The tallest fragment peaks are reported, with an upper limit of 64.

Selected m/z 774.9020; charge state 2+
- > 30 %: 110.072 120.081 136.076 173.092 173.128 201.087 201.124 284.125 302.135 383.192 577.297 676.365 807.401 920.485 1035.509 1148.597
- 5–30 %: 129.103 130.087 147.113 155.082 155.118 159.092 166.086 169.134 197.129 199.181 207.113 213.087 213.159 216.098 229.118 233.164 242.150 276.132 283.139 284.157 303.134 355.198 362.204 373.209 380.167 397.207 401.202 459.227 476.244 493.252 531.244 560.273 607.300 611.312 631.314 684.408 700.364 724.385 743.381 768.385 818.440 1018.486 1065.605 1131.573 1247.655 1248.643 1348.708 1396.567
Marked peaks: y1-H2O 129.103 | y1-NH3 130.087 | y1 147.113 | a2 173.092 | internal TV-CO 173.128 | b2 201.087 | internal TV 201.124 | internal VL 213.159 | internal TN 216.098 | internal LD 229.118 | b3-H2O 284.125 | b3 302.135 | y3 362.204 | a4 373.209 | b4-H2O 383.192 | b4 401.202 | y4-NH3 459.227 | y4 476.244 | y5-NH3 560.273 | y5 577.297 | b6-H2O 611.312 | y6 676.365 | b7-H2O 724.385 | y7 807.401 | y8 920.485 | y9-NH3 1018.486 | y9 1035.509 | y10-NH3 1131.573 | y10 1148.597 | y11 1247.655 | y12 1348.708
Candidate: AETVLDLMVTNSQK
P(correct): 0.99
Elemental formula: C65H113N17O24S | Calculated mass: 1547.7865 Da | Intensity explained: 72% | Backbone bonds with an ion: 11 of 13 | Protein match: Ankyrin repeat and SOCS box protein 6 (ASB6, Q9NWX5) | Protein positions: 326-339 | Order not fixed by the main ion series: A1-E2, S12-Q13

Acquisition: The sample was sourced from Homo sapiens. The digestion used trypsin. The experiment used HCD for fragmentation.